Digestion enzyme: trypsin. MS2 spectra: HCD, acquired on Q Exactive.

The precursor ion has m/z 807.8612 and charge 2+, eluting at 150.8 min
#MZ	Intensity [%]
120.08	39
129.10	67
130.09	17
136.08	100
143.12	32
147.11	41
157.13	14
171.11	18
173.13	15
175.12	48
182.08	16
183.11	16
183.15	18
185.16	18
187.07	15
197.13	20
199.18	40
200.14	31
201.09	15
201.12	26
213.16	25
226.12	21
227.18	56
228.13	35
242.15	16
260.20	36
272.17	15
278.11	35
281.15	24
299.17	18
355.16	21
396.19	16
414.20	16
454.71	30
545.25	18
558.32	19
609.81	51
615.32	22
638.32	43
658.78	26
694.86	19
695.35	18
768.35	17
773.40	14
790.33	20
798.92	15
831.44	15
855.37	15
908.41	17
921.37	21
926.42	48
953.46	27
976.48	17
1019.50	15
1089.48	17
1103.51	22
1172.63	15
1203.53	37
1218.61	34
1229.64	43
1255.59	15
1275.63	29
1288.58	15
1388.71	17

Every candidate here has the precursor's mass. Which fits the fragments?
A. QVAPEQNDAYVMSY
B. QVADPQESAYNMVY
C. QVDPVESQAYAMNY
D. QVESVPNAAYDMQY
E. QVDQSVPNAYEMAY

Choice B, QVADPQESAYNMVY. b and y ion matches: 3 for A, 9 for B, 2 for C, 2 for D and 2 for E.

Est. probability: 0.99
Fragment matches: immonium Y = 136.08 | y1 = 182.08 | a2 = 200.14 | b2 = 228.13 | y2 = 281.15 | b3 = 299.17 | internal PQE = 355.16 | b4-18 = 396.19 | b4 = 414.20 | b7 = 768.35 | b9-18 = 908.41 | b9 = 926.42 | b10 = 1089.48 | b11 = 1203.53